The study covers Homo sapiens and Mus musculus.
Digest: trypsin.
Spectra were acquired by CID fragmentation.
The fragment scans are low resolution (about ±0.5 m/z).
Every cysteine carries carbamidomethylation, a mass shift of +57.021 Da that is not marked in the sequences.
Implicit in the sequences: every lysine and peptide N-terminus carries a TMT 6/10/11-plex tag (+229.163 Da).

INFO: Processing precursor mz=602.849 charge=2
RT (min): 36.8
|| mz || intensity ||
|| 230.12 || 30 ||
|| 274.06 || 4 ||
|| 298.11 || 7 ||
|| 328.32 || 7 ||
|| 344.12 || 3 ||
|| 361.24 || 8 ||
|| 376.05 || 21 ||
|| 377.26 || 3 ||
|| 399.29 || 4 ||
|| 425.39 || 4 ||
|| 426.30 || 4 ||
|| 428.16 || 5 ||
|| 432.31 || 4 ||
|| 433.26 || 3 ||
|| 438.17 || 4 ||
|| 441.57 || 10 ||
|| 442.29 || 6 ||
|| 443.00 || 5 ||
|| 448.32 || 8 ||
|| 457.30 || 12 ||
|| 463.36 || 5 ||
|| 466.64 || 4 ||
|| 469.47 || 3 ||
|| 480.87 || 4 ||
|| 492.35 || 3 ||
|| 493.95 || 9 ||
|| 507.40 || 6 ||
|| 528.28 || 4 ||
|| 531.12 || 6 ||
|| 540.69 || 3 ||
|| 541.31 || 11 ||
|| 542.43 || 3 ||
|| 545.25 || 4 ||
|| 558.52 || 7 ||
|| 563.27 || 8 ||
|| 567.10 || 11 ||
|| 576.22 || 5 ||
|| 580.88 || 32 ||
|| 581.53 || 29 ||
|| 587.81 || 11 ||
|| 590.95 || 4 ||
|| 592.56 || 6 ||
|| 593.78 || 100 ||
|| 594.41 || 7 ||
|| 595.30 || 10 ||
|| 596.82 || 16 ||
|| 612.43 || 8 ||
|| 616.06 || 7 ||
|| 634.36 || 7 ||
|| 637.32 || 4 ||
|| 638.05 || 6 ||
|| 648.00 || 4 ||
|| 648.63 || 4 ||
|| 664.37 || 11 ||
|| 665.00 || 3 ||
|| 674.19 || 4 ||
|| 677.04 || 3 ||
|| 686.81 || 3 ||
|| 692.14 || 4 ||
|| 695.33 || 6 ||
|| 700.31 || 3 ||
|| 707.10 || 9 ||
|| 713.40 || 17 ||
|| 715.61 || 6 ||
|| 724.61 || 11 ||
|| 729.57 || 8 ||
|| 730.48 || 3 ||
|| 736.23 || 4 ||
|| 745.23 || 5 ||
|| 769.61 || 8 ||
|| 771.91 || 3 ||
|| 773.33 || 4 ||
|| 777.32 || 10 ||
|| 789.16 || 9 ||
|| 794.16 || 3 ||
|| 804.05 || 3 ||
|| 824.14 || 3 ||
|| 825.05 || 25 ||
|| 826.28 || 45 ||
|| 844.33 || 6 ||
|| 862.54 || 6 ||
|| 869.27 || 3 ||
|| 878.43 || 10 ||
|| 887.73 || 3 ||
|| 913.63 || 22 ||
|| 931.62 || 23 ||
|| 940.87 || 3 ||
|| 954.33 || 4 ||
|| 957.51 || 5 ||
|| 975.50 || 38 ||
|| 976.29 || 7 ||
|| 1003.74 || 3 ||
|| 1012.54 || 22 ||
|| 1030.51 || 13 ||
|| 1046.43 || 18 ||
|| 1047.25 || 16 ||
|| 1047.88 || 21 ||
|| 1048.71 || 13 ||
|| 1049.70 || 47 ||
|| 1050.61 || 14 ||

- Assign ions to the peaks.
  274.06 (y2); 361.24 (y3); 492.35 (y4); 664.37 (y6); 777.32 (y7); 878.43 (y8); 428.16 (b2); 541.31 (b3); 612.43 (b4); 713.40 (b5); 931.62 (b7); 1030.51 (b8); 913.63 (b7-18); 1012.54 (b8-18); 593.78 (precursor-18(2+)); 542.43 (b3 iso1)

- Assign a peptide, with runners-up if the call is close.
  PTLATMSVR 99%

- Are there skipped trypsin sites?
  None present.